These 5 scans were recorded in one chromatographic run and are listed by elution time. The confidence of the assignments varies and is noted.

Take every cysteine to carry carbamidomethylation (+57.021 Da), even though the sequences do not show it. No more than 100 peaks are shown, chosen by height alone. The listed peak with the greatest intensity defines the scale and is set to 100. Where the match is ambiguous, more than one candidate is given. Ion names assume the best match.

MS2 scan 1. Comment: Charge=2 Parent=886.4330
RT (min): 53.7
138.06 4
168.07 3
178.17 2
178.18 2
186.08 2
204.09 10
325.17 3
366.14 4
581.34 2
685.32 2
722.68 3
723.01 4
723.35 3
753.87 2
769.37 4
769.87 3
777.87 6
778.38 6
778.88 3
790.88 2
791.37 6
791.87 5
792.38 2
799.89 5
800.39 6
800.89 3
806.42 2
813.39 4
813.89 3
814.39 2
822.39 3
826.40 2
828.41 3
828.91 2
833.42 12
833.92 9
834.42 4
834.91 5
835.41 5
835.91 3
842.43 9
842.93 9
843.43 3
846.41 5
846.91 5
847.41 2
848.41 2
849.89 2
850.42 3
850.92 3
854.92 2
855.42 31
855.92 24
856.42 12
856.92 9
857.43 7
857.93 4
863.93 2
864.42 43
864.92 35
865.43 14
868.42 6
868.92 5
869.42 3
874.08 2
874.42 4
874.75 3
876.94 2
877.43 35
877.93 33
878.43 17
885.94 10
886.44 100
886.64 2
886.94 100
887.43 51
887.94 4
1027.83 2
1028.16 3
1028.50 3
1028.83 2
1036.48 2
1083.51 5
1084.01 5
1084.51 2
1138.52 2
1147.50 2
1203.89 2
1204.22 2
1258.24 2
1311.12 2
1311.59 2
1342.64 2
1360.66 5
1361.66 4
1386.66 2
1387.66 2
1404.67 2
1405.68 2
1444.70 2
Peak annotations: no ion series assigned
Possible sequences: not identified

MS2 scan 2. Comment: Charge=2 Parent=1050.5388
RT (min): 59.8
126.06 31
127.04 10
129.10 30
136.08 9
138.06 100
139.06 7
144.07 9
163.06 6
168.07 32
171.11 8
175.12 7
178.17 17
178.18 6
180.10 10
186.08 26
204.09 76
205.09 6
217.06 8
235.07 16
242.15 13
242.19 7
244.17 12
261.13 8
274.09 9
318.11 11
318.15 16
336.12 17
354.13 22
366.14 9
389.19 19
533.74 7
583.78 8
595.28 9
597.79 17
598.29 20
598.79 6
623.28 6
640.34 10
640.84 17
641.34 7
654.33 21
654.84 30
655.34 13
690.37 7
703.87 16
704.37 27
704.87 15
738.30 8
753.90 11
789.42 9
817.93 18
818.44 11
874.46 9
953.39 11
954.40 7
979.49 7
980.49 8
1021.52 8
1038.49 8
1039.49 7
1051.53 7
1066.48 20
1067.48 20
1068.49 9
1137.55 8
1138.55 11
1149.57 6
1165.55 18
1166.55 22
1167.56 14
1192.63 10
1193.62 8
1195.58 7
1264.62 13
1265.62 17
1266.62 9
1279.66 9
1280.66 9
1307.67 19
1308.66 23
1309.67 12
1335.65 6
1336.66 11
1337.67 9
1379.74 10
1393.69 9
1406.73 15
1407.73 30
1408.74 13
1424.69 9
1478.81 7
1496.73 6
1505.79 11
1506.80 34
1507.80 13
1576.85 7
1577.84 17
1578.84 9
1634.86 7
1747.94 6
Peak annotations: b13++ iso1 at 654.84, b14++ iso1 at 704.37, b13 iso1 at 1308.66, y3 at 354.13, b13++ at 654.33, b12++ iso1 at 598.29, b13 at 1307.67, y3-H2O at 336.12, b12++ at 597.79, b14++ at 703.87, b14++ iso2 at 704.87, b14 at 1406.73, b13++ iso2 at 655.34, y14-CH4SO at 1309.67, b15 at 1505.79, y6 at 595.28, a13 iso1 at 1280.66, a13 at 1279.66, b11 at 1137.55, b9 iso1 at 980.49, b2 at 242.19, b9 at 979.49, b16 at 1576.85, b12++ iso2 at 598.79
Possible sequences:
  KLPETGTHDSAGLVVAGLM(+15.99)ST [90%]
Mods: oxidation on M19
Bonds covered: 9 of 20
Order not fixed by the main ion series: K1-L2, P3-D9, S10-A11, G17-L18, M19-T21

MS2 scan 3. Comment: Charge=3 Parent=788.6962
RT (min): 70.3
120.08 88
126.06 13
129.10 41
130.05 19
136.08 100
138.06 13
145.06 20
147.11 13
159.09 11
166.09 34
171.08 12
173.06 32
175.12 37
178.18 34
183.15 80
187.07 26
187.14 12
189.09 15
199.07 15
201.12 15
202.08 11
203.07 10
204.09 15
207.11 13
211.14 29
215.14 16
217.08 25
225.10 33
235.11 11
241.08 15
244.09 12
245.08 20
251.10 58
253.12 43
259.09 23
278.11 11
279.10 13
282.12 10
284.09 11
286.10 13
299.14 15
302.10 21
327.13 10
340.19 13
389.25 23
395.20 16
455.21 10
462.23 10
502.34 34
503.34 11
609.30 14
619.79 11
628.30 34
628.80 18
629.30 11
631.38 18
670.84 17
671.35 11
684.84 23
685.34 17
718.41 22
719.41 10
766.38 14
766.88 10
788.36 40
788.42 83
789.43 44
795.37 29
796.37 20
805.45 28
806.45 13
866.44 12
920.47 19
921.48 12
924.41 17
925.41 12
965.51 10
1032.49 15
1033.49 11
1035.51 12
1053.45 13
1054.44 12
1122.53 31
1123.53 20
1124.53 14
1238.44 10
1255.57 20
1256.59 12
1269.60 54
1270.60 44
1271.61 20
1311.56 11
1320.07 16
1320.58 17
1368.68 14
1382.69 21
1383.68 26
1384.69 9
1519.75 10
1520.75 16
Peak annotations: imm Y at 136.08, imm F at 120.08, y2 at 253.12, b12++ at 628.30, y1 at 166.09, b2 at 225.10, b13++ at 684.84, b12++ iso1 at 628.80, b13++ iso1 at 685.34, b4 at 395.20, b14++ at 766.38, b13 at 1368.68, b12-NH3++ at 619.79, y2-H2O at 235.11, b12++ iso2 at 629.30, b3 at 282.12, b14++ iso1 at 766.88
Possible sequences:
  SHGLKPMAFNDGIYYNSDTSF [99%]
Mods: none
Bonds covered: 8 of 20
Order not fixed by the main ion series: S1-H2, K5-G12, Y15-T19

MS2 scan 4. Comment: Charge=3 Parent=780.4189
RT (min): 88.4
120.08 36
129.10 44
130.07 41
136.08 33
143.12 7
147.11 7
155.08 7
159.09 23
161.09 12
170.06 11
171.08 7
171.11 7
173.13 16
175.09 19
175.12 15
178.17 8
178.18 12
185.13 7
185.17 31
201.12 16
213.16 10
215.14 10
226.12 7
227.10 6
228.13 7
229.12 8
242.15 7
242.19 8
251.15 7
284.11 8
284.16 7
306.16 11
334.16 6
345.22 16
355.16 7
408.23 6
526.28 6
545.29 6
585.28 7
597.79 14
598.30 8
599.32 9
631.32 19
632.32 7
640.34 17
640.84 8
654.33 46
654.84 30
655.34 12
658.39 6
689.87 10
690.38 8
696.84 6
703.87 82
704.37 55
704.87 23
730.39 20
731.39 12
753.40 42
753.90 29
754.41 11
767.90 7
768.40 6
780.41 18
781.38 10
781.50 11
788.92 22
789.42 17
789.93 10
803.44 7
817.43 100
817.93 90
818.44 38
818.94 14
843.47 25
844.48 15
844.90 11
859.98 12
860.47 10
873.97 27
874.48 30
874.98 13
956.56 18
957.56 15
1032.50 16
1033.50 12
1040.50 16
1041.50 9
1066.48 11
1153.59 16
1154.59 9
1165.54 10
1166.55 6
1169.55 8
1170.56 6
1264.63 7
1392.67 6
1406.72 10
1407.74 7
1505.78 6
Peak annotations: b17++ at 817.43, b17++ iso1 at 817.93, b14++ at 703.87, b14++ iso1 at 704.37, b13++ at 654.33, b15++ at 753.40, b17++ iso2 at 818.44, b18++ iso1 at 874.48, b13++ iso1 at 654.84, b15++ iso1 at 753.90, b18++ at 873.97, b14++ iso2 at 704.87, b16++ at 788.92, b16++ iso1 at 789.42, b12++ at 597.79, b17++ iso3 at 818.94, b18++ iso2 at 874.98, b13++ iso2 at 655.34, y2 at 161.09, b15++ iso2 at 754.41, b14 at 1406.72, b16++ iso2 at 789.93, b12++ iso1 at 598.30, b2 at 242.19, b14 iso1 at 1407.74, internal AGL at 242.15, internal VAG at 228.13
Possible sequences:
  KLPETGTHDSAGLVVAGLMSTLAA [90%]
Mods: none
Bonds covered: 9 of 23
Order not fixed by the main ion series: K1-L2, P3-G12, M19-L22

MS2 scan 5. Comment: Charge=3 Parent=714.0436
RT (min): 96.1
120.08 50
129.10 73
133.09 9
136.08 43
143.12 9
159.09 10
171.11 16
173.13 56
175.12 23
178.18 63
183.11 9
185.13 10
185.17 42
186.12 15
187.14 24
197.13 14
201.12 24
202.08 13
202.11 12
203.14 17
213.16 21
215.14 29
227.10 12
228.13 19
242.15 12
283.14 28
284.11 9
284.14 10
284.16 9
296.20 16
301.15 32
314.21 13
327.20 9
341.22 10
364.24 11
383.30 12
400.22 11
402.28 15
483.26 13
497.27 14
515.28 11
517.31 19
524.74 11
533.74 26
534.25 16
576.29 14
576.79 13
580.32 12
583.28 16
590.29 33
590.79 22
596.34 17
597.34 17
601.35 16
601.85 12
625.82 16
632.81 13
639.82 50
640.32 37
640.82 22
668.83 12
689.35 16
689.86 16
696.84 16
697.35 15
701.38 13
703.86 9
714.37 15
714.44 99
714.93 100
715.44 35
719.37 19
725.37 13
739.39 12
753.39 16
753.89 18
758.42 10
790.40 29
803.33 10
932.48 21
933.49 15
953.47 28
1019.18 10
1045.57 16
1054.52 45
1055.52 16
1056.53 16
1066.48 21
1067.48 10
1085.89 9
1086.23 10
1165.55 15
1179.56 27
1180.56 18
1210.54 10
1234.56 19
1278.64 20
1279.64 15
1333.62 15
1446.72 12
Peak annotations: b13++ at 639.82, b13++ iso1 at 640.32, b12++ at 590.29, b12 at 1179.56, b11++ at 533.74, b12++ iso1 at 590.79, b13++ iso2 at 640.82, b11 at 1066.48, b13 at 1278.64, b12 iso1 at 1180.56, b16++ iso1 at 753.89, y2 at 203.14, b14++ iso1 at 689.86, b16++ at 753.39, b11++ iso1 at 534.25, b14++ at 689.35, b13 iso1 at 1279.64, b11-H2O++ at 524.74, y2-H2O at 185.13, b11 iso1 at 1067.48
Possible sequences:
  LPETGTHDSAGLVVAGLMSTLA [80%]
  something unlisted [20%]

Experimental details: Enzyme: trypsin. Precursors were fragmented using HCD; instrument: Orbitrap Fusion Lumos.